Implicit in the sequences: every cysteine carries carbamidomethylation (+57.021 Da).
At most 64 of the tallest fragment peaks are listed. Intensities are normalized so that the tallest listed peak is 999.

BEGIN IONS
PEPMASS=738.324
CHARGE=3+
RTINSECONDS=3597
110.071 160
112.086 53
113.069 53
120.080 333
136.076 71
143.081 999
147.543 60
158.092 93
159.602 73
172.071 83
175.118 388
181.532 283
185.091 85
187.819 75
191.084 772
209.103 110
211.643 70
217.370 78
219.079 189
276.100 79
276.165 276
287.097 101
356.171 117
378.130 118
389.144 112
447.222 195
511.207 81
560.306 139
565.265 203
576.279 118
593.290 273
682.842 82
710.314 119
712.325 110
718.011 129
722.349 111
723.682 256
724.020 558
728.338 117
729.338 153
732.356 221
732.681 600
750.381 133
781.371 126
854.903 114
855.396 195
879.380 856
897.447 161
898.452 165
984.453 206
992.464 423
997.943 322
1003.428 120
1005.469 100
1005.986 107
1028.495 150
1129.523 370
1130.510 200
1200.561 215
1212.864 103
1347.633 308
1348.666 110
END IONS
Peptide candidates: {"SMGNDFDVFAHIGNDTSETR": "99%"}
Explained intensity: 48% | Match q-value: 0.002 | Protein match: Protein-glutamine gamma-glutamyltransferase 2 (Tgm2, P21981) | Organism: Mus musculus | Termini: one end was not made by the enzyme | Order taken from the database: S1-M2, N4-D5, D7-V8, G13-D15, T16-E18
Marked peaks:
- 175.118: y1+
- 276.165: y2+
- 593.290: y5+
- 879.380: y8+
- 992.464: y9+
- 1129.523: y10+
- 565.265: y10++
- 1200.561: y11+
- 1347.633: y12+
- 781.371: y14++
- 854.903: y15++
- 997.943: y18++
- 219.079: b2+
- 276.100: b3+
- 158.092: y1-NH3+
- 191.084: a2+
- 172.071: int(GN)
- 209.103: int(AH)
- 287.097: int(GND)
- 356.171: int(FAH)
- 378.130: int(DFD)
- 110.071: H immonium
- 112.086: R-NH3 immonium
- 120.080: F immonium

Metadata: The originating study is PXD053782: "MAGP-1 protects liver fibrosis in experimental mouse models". Organism: Mus musculus. Recorded for this sample: material: liver extracellular matrix scaffold; genotype: wild type (Mfap2+/+ littermate); treatment: carbon tetrachloride (CCl4) injection; time: 8 weeks of CCl4; extract: decellularized insoluble matrix, in-solution digest. The proteins had been digested by trypsin. The mass spectrometer used was LTQ Orbitrap Elite, with HCD as the fragmentation method.